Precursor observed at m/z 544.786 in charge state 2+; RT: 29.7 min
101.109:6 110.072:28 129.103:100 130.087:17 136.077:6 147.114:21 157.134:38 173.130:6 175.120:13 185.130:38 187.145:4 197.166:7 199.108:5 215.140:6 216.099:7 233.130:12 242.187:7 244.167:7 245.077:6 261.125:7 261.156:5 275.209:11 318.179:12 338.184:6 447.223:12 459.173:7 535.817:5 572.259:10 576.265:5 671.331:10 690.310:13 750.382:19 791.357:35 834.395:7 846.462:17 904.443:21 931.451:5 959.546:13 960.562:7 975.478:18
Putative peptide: IAITNEEGNK
Confidence: confident, 99%
Modified residues: none
Formula: C45H77N13O18
Monoisotopic mass: 1087.5510 Da
Share of listed intensity explained: 62%
Bond coverage: 9 of 9
Protein match: Protein SDS23 (SDS24, Q5A744)
Species: Candida albicans
Precursor neutral mass: 1087.557 Da
Residues the ladder does not order: none
Matched peaks:
y1-H2O	129.103
a2	157.134
b2	185.130
y7	791.357
y1	147.114
y8	904.443
y9	975.478
y1-NH3	130.087
y6	690.310
y3	318.179
y4	447.223
internal-TN	216.099
internal-IT	215.140
immonium K	101.109
y5	576.265
y2	261.156
internal-IT-CO	187.145

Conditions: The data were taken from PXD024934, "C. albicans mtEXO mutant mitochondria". The analysed material came from Candida albicans. Sample details: material: isolated mitochondria; extract: FASP trypsin digest. Digestion protease: trypsin. Recorded with HCD fragmentation (instrument: LTQ Orbitrap Elite).